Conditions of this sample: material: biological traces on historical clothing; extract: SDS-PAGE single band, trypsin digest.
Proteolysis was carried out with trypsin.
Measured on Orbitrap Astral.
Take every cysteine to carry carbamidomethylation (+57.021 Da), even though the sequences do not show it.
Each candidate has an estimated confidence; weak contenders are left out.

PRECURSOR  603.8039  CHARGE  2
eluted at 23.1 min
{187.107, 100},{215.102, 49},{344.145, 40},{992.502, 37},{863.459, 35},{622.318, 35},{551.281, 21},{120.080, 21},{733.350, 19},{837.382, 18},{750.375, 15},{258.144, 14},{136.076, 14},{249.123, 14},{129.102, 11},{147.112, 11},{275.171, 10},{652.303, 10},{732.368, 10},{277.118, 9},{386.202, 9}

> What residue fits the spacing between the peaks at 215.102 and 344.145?
Difference 129.043, in line with glutamate (E) (residue mass 129.043).

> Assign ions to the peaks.
147.11	y1
275.17	y2
551.28	y4
622.32	y5
750.38	y6
863.46	y7
992.50	y8
215.10	b2
344.15	b3
129.10	y1-H2O
258.14	y2-NH3
386.20	y3-H2O
732.37	y6-H2O
733.35	y6-NH3
187.11	a2
249.12	internal FE-CO
277.12	internal FE
120.08	F immonium

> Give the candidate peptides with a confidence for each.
{"DVELQAFEQK": "firm, 99%"}